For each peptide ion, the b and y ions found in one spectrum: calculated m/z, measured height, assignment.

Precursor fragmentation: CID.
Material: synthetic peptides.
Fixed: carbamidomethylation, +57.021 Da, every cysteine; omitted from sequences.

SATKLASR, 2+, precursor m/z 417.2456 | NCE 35
```text
[159.076,70] b_2
[175.119,130] y_1
[251.155,10] b_5++
[260.124,90] b_3
[262.151,90] y_2
[286.674,20] b_6++
[287.687,180] y_5++
[333.188,470] y_3
[338.211,750] y_6++
[373.730,190] y_7++
[388.219,140] b_4
[446.272,1000] y_4
[501.303,150] b_5
[572.340,50] b_6
[574.367,360] y_5
[659.372,60] b_7
[675.415,220] y_6
```

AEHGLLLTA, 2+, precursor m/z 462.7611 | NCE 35
```text
[191.103,310] y_2
[304.187,80] y_3
[367.713,10] b_7++
[395.167,60] b_4
[417.271,60] y_4
[418.237,1000] b_8++
[427.243,30] y_8++
[508.251,50] b_5
[621.336,160] b_6
[734.420,610] b_7
[835.467,60] b_8
```

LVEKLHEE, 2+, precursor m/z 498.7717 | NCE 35
```text
[213.160,260] b_2
[277.103,40] y_2
[328.174,20] y_5++
[342.202,50] b_3
[360.724,40] b_6++
[392.695,120] y_6++
[414.162,140] y_3
[425.245,430] b_7++
[442.230,330] y_7++
[470.297,40] b_4
[527.246,140] y_4
[583.381,60] b_5
[655.341,250] y_5
[720.440,320] b_6
[784.384,1000] y_6
[849.483,30] b_7
[883.452,90] y_7
```

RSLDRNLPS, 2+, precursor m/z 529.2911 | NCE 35
```text
[203.103,210] y_2
[244.140,20] b_2
[314.680,110] b_5++
[316.187,30] y_3
[351.182,20] y_6++
[357.224,130] b_3
[371.701,500] b_6++
[407.725,30] y_7++
[428.243,520] b_7++
[430.230,20] y_4
[451.241,50] y_8++
[472.251,1000] b_4
[476.770,430] b_8++
[586.331,900] y_5
[628.353,110] b_5
[701.358,70] y_6
[742.395,20] b_6
[814.442,90] y_7
[855.480,20] b_7
[901.474,200] y_8
```

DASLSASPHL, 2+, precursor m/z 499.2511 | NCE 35
```text
[187.071,103] b_2
[269.161,62] y_2
[274.103,155] b_3
[306.161,21] y_6++
[362.703,41] y_7++
[366.214,268] y_3
[387.187,320] b_4
[406.219,309] y_8++
[433.704,505] b_9++
[441.738,278] y_9++
[453.246,711] y_4
[474.219,247] b_5
[524.283,443] y_5
[545.257,340] b_6
[611.315,1000] y_6
[632.289,113] b_7
[724.399,134] y_7
[729.341,10] b_8
[811.431,227] y_8
[866.400,82] b_9
```

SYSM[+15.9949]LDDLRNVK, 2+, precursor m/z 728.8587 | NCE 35
```text
[246.181,30] y_2
[251.103,70] b_2
[338.135,60] b_3
[360.224,90] y_3
[430.235,10] y_7++
[485.170,50] b_4
[486.777,40] y_8++
[516.325,260] y_4
[549.250,20] b_9++
[560.295,200] y_9++
[598.254,150] b_5
[603.811,740] y_10++
[606.272,150] b_10++
[629.409,1000] y_5
[655.806,130] b_11++
[685.343,170] y_11++
[713.281,270] b_6
[744.436,750] y_6
[828.308,220] b_7
[859.463,480] y_7
[941.392,20] b_8
[972.547,350] y_8
[1097.493,120] b_9
[1119.583,60] y_9
[1206.615,120] y_10
[1211.536,130] b_10
[1310.604,380] b_11
```

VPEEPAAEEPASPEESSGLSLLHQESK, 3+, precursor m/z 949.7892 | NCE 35
```text
[326.171,10] b_3
[455.214,90] b_4
[491.246,40] y_4
[556.309,10] y_10++
[623.304,20] b_6
[628.305,110] y_5
[643.341,20] y_12++
[694.341,30] b_7
[707.862,30] y_13++
[741.389,90] y_6
[820.910,230] y_15++
[823.383,60] b_8
[854.473,70] y_7
[864.426,100] y_16++
[899.945,10] y_17++
[941.505,90] y_8
[952.426,30] b_9
[1012.992,110] y_19++
[1054.589,30] y_9
[1077.513,130] y_20++
[1111.611,70] y_10
[1113.032,80] y_21++
[1120.516,50] b_11
[1148.551,50] y_22++
[1179.061,70] b_23++
[1197.077,1000] y_23++
[1198.643,130] y_11
[1207.548,120] b_12
[1243.090,40] b_24++
[1261.598,60] y_24++
[1285.675,60] y_12
[1307.611,100] b_25++
[1326.120,100] y_25++
[1351.127,20] b_26++
[1374.646,20] y_26++
[1414.717,20] y_13
[1433.643,10] b_14
[1562.686,10] b_15
[1640.813,50] y_15
[1895.935,20] y_18
```

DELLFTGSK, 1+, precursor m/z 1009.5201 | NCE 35
```text
[291.166,60] y_3
[358.161,270] b_3
[392.214,620] y_4
[471.245,190] b_4
[539.282,850] y_5
[618.313,140] b_5
[652.366,510] y_6
[719.361,150] b_6
[765.451,810] y_7
[776.383,80] b_7
[863.415,160] b_8
[894.493,1000] y_8
```